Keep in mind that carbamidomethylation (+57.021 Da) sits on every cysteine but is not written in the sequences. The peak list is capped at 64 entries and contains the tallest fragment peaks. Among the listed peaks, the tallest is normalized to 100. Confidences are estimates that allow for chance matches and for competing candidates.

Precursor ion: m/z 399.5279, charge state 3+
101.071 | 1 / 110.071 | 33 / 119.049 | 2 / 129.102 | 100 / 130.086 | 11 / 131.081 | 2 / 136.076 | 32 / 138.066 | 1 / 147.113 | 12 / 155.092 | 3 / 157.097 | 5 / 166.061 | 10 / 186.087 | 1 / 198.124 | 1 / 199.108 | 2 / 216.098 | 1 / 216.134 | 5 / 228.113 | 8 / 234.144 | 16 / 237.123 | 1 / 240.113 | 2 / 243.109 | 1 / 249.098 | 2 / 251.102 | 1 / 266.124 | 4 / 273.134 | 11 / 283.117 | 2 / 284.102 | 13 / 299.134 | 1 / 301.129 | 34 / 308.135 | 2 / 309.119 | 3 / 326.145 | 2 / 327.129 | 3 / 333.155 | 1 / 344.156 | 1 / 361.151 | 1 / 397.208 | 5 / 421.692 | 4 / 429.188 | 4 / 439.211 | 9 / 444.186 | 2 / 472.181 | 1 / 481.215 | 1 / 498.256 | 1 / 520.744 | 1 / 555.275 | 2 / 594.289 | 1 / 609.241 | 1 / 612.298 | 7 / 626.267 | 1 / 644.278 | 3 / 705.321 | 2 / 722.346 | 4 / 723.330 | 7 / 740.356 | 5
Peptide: GVYHQGGTYSK
Confidence in the match: confident, 99%
Modified residues: none; Molecular formula: C53H77N15O17; Theoretical neutral mass: 1195.5622 Da; Precursor error: -0.3 ppm; Share of listed intensity explained: 81%; Cleavages seen: 9 of 10; Observed mass: 1195.562 Da; Peptide ends: one end was not made by the enzyme
Explained peaks:
  101.071 imm(Q)
  110.071 imm(H)
  129.102 a2
  130.086 y1-NH3
  136.076 imm(Y)
  147.113 y1
  157.097 b2
  186.087 internal QG
  199.108 y3^2
  216.098 internal GGT
  216.134 y2-H2O
  234.144 y2
  243.109 internal QGG
  251.102 internal YS
  266.124 internal HQ
  273.134 internal YH-CO
  301.129 internal YH
  344.156 internal QGGT
  397.208 y3
  429.188 internal YHQ
  439.211 y8^2
  498.256 y4
  520.744 y9^2
  555.275 y5
  594.289 y6-H2O
  612.298 y6
  722.346 y7-H2O
  723.330 y7-NH3
  740.356 y7

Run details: This one is from Mus musculus. Conditions of this sample: strain: CD1; material: plasma; extract: heparin-bound fraction; health: normal pancreas. The digesting enzyme was trypsin. Recorded on Q Exactive.